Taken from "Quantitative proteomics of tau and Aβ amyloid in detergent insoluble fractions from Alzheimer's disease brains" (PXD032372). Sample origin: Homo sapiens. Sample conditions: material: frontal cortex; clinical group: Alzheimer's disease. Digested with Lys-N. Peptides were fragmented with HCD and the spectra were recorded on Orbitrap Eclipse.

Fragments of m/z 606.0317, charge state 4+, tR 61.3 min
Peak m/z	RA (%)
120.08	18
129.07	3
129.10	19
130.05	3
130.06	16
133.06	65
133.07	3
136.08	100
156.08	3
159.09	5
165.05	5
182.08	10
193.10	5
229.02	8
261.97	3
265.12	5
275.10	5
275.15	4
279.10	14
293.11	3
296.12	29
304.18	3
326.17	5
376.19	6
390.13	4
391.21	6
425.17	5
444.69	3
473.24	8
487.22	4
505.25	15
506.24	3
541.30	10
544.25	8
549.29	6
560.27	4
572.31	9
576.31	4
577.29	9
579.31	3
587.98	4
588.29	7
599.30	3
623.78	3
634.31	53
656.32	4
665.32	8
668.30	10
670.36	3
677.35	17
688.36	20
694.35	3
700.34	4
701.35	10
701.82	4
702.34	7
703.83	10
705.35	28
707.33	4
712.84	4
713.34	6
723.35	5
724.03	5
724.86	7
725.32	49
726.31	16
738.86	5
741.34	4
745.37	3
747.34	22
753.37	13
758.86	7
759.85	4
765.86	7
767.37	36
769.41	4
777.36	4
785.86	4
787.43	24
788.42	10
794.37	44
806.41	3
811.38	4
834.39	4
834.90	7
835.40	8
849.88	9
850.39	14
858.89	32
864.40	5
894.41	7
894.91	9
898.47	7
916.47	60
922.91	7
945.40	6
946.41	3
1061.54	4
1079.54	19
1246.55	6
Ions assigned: 136.08 -> Imm-Y | 634.31 -> b5 | 725.32 -> y7 | 794.37 -> y15++ | 767.37 -> b14++ | 858.89 -> y16++ | 705.35 -> b6 | 747.34 -> b21+++ | 120.08 -> Imm-F | 677.35 -> a6 | 279.10 -> y2-H2O | 182.08 -> y1 | 668.30 -> y6 | 894.91 -> y17++ iso1 | 577.29 -> b4 | 849.88 -> y16-H2O++ | 665.32 -> b12++ | 894.41 -> y17++ | 765.86 -> y14++ | 922.91 -> y18++ | 588.29 -> b10++ | 758.86 -> b14-NH3++ | 549.29 -> a4 | 1246.55 -> y12 | 945.40 -> y9 | 391.21 -> b3 | 738.86 -> b13++ | 159.09 -> Imm-W | 701.82 -> y13++ | 785.86 -> y15-NH3++ | 656.32 -> b18+++ | 834.39 -> b7 | 560.27 -> b4-NH3 | 304.18 -> b2 | 129.07 -> int(GA) | 623.78 -> y12++ | 444.69 -> y8++
Best match: RFSWGAEGQRPGFGYGGRASDY (prob. 99%)
Modifications: none
Calculated mass: 2420.1046 Da
Precursor error: -2.9 ppm
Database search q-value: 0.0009
Source protein: Myelin basic protein (MBP, P02686)
Residues: 247-268
Protein's organism: Homo sapiens
Measured neutral mass: 2420.098 Da
Order not fixed by the main ion series: R1-F2, P11-G12, G17-R18, A19-D21